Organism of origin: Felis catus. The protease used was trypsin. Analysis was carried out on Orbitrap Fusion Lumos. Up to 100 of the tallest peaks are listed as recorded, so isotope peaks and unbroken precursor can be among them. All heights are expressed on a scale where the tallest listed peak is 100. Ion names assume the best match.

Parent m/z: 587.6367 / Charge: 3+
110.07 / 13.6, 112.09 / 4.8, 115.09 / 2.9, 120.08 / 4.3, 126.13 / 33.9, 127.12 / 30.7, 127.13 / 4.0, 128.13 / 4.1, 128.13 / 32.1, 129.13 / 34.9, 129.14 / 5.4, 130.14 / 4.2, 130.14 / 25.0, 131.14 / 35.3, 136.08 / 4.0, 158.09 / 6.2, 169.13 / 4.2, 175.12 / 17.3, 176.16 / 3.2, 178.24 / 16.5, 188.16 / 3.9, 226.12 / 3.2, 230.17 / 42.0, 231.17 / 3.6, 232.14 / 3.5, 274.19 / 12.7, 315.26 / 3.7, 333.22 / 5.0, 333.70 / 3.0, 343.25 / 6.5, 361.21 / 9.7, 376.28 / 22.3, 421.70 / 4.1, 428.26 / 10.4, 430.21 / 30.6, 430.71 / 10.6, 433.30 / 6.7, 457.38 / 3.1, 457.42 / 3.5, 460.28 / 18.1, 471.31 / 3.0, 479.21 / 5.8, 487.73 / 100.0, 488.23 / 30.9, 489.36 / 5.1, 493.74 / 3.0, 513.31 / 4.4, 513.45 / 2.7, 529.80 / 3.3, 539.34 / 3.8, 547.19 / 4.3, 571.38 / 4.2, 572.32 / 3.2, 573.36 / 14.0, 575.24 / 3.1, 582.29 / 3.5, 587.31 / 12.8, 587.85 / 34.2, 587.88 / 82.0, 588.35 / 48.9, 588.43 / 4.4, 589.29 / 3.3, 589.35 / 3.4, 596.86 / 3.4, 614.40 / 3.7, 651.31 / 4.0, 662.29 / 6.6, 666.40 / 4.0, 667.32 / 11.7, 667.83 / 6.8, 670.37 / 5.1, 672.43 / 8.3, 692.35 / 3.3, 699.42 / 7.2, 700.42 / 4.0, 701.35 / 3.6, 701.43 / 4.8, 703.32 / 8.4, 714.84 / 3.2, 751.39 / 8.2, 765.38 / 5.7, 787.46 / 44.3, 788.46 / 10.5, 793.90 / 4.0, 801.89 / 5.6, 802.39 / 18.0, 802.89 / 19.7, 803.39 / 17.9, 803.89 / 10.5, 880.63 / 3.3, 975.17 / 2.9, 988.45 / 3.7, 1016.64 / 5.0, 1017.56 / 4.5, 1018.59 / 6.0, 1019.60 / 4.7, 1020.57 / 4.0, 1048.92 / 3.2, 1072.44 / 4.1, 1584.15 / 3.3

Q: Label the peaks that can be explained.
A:
| m/z | ion |
|---|---|
| 175.12 | y1 +R |
| 232.14 | y2 +G |
| 428.26 | y4 +PV |
| 703.32 | y6 +DC[+57.0215] |
| 430.21 | y7^2+ +R |
| 487.73 | y8^2+ +D |
| 651.31 | y11^2+ +LVD |
| 361.21 | b1 +[+229.1629]-M |
| 460.28 | b2 +V |
| 573.36 | b3 +L |
| 672.43 | b4 +V |
| 787.46 | b5 +D |
| 529.80 | b7^2+ +DR |
| 667.32 | b9^2+ +DC[+57.0215] |
| 765.38 | b11^2+ +PV |
| 793.90 | b12^2+ +G |
| 158.09 | y1-NH3 |
| 421.70 | y7-NH3^2+ |
| 479.21 | y8-NH3^2+ |
| 1072.44 | y9-NH3 |
| 333.22 | a1 |
| 547.19 | int DRDC[+57.0215] |
| 112.09 | imm. R-NH3 |
| 230.17 | whole tag |
| 126.13 | tag reporter |
| 127.12 | tag reporter |
| 127.13 | tag reporter |
| 128.13 | tag reporter |
| 128.13 | tag reporter |
| 129.13 | tag reporter |
| 129.14 | tag reporter |
| 130.14 | tag reporter |
| 130.14 | tag reporter |
| 131.14 | tag reporter |
| 231.17 | whole tag isotope |
| 430.71 | y7^2+ isotope |
| 488.23 | y8^2+ isotope |
| 667.83 | b9^2+ isotope |
| 788.46 | b5 isotope |

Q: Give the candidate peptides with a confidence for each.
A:
#1 [+229.1629]-MVLVDDRDC[+57.0215]PVGR: 0.99

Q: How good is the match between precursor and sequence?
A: m/z (calc) = 587.6377; error = -1.7 ppm.